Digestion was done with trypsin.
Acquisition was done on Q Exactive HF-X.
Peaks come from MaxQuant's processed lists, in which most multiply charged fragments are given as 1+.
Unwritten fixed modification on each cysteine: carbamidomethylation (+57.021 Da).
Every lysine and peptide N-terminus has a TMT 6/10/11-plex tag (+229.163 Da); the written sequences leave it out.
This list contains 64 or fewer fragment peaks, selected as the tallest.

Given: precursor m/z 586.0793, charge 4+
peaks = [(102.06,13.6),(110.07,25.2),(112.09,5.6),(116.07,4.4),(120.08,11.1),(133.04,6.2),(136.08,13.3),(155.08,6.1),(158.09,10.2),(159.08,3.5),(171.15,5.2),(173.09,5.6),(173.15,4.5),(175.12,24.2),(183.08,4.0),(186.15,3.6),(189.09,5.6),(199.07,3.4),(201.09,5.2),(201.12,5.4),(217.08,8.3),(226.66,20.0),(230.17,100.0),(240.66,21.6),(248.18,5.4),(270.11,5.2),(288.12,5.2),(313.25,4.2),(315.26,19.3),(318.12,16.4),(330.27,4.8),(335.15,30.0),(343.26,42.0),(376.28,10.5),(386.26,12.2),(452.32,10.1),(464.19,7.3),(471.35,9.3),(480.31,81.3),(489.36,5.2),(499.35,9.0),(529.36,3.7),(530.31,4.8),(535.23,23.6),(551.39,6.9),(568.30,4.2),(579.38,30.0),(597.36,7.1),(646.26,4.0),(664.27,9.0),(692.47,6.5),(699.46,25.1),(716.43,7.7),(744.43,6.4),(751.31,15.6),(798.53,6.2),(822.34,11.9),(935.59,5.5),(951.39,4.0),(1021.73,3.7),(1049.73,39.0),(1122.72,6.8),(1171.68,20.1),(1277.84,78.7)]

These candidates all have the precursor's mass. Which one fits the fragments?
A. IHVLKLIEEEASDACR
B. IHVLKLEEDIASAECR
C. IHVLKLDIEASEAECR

Choice C, IHVLKLDIEASEAECR.

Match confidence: 0.99
Peaks accounted for: {"102.06": "imm. E", "110.07": "imm. H", "112.09": "imm. R-NH3", "133.04": "imm. C(cam)", "158.09": "y1-NH3", "159.08": "AS internal", "173.09": "EA-CO internal", "175.12": "y1", "183.08": "EA-H2O internal", "189.09": "SE-CO internal", "199.07": "SE-H2O internal", "201.09": "EA internal", "217.08": "SE internal", "230.17": "whole tag", "240.66": "b2^2+", "270.11": "EAS-H2O internal", "288.12": "EAS internal", "315.26": "a1", "318.12": "y2-NH3", "335.15": "y2", "343.26": "b1", "452.32": "a2", "464.19": "y3", "471.35": "LK internal", "480.31": "b2", "535.23": "y4", "551.39": "a3", "579.38": "b3", "646.26": "y5-H2O", "664.27": "y5", "692.47": "b4", "699.46": "LKLD internal", "751.31": "y6", "822.34": "y7", "951.39": "y8", "1021.73": "a5", "1049.73": "b5", "1277.84": "b7"}